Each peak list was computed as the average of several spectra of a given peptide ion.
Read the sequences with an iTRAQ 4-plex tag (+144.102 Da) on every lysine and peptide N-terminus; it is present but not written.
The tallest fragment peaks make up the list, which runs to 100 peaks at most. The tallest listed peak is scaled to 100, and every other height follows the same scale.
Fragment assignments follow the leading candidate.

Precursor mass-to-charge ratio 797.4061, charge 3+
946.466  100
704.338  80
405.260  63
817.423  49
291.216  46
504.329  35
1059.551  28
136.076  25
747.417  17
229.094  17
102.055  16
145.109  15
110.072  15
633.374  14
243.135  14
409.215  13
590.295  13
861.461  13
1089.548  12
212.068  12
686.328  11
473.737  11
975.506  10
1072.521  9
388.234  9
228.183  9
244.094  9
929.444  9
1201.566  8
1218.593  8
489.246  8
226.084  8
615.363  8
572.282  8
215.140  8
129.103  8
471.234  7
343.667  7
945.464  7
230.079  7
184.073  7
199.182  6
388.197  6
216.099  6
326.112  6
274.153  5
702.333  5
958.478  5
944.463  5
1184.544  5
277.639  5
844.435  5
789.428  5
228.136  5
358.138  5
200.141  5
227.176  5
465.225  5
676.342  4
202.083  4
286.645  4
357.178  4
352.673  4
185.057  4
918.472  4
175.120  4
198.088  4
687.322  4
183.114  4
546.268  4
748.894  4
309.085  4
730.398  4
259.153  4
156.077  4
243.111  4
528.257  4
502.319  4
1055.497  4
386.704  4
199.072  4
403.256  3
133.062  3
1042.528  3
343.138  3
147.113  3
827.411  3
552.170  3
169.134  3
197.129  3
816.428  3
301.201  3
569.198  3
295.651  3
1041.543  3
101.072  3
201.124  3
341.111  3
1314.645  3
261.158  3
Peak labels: y1+ at 291.22; y2+ at 405.26; y3+ at 504.33; y4+ at 633.37; y5+ at 747.42; y6+ at 861.46; y7+ at 975.51; y8+ at 1089.55; y9+ at 1218.59; b1+ at 274.15; b2+ at 388.20; b3+ at 489.25; b4+ at 590.30; b5+ at 704.34; b6+ at 817.42; b7+ at 946.47; b8+ at 1059.55; y2-NH3+ at 388.23; y4-H2O+ at 615.36; y6-NH3+ at 844.44; y7-NH3+ at 958.48; y8-NH3+ at 1072.52; y9-NH3+ at 1201.57; y10-NH3+ at 1314.65; b3-H2O+ at 471.23; b4-H2O+ at 572.28; b5-H2O+ at 686.33; b7-NH3+ at 929.44; b8-H2O+ at 1041.54; b8-NH3+ at 1042.53; a5+ at 676.34; a6+ at 789.43; a7+ at 918.47; NT-H2O internal at 198.09; II-CO internal at 199.18; NI-CO internal at 200.14; IE-CO internal at 215.14; NT internal at 216.10; EN-H2O internal at 226.08; II internal at 227.18; NI internal at 228.14; NN internal at 229.09; IE internal at 243.14; EN internal at 244.09; NNN internal at 343.14; NIE internal at 357.18; ENN internal at 358.14; Imm-E at 102.06; whole tag at 145.11; b5-H2O+ isotope at 687.32
Candidate: ENTTNIEIIENNNNEVNK 99%
Backbone bonds with an ion: 17 of 17

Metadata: This sample is of Plasmodium falciparum origin. Fragmentation was carried out by HCD.